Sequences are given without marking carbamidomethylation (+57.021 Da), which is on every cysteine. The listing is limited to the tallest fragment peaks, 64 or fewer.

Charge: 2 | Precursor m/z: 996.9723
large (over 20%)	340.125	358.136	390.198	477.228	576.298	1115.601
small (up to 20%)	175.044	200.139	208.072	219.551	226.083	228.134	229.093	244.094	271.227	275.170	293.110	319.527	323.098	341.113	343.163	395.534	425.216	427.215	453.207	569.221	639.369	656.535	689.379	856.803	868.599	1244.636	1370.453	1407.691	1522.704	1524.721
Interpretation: ENNLDYEPSEILVSN[Deamidated]GAK (0.98)
Calculated monoisotopic mass: 1991.9324 Da
Precursor mass error: -1.2 ppm
Explained intensity: 81%
Bonds covered: 11 of 17
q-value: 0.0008
Annotation: y2-H2O at 200.14, b2-H2O at 226.08, int. NL at 228.13, int. NN at 229.09, b2 at 244.09, y3 at 275.17, b3-H2O at 340.13, b3-NH3 at 341.11, int. NLD at 343.16, b3 at 358.14, y4 at 390.20, int. PSEI at 427.22, b4-H2O at 453.21, y5 at 477.23, b5-NH3 at 569.22, y6 at 576.30, int. PSEILV at 639.37, y7 at 689.38, y11 at 1115.60, y12 at 1244.64, y13 at 1407.69, y14 at 1522.70

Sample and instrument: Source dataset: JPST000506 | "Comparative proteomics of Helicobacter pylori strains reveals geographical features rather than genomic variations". Experimental condition: organism: Helicobacter pylori. The proteins had been digested by trypsin.